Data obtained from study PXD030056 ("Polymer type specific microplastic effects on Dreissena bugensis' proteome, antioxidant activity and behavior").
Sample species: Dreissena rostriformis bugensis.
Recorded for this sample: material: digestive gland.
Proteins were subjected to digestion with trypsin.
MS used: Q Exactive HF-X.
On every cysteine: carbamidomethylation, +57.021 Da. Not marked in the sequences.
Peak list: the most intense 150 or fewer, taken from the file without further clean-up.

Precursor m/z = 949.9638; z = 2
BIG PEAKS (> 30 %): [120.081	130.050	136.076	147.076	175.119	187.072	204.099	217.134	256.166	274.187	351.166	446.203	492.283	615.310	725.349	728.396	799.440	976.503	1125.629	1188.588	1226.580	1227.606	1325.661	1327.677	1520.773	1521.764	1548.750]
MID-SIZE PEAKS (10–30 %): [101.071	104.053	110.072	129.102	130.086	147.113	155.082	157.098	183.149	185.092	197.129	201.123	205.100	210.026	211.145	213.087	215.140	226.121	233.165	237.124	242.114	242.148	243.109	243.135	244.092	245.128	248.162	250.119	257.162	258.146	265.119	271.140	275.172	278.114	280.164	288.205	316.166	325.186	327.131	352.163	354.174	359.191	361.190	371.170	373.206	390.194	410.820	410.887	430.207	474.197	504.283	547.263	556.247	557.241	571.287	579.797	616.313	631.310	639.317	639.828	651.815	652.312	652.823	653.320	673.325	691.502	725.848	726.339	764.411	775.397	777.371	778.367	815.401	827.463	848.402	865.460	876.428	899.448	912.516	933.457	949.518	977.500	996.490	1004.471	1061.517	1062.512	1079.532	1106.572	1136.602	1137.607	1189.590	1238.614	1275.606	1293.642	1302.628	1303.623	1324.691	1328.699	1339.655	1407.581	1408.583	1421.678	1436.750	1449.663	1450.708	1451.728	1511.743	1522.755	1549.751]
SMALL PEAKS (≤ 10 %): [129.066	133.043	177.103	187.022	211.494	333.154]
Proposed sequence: SGPFGQVFRPDNFVFGQ
How sure: 0.99
Mods: none; Calculated monoisotopic mass: 1897.9111 Da; Precursor error: +1.0 ppm; Cleavages seen: 12 of 16; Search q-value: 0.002; Measured neutral mass: 1897.913 Da; Specificity: one end was not made by the enzyme; Stretches of unproven order: S1-P3, F4-G5, P10-D11
Peaks accounted for:
120.08  immonium F
147.08  y1
204.10  y2
351.17  y3
976.50  b9
1226.58  y10
1520.77  a14
187.07  y2-NH3
130.05  y1-NH3
1521.76  a14 isotope
725.35  b13²⁺
1548.75  b14
1188.59  b11
1325.66  y11
446.20  b5
361.19  int. NFV
1549.75  b14 isotope
101.07  immonium Q
651.82  b12²⁺
725.85  b13²⁺ isotope
242.11  b3
1079.53  y9
977.50  b9 isotope
1449.66  b13
327.13  int. PDN
205.10  y2 isotope
1303.62  b12 isotope
1062.51  y9-NH3
652.31  b12²⁺ isotope
1522.76  a14 2nd isotope
474.20  int. PDNF
673.33  b7
556.25  b6-H2O
557.24  b6-NH3
371.17  b4-H2O
1061.52  y9-H2O
430.21  int. PFGQ
1302.63  b12
1189.59  b11 isotope
848.40  b15²⁺
129.07  y1-H2O
333.15  y3-H2O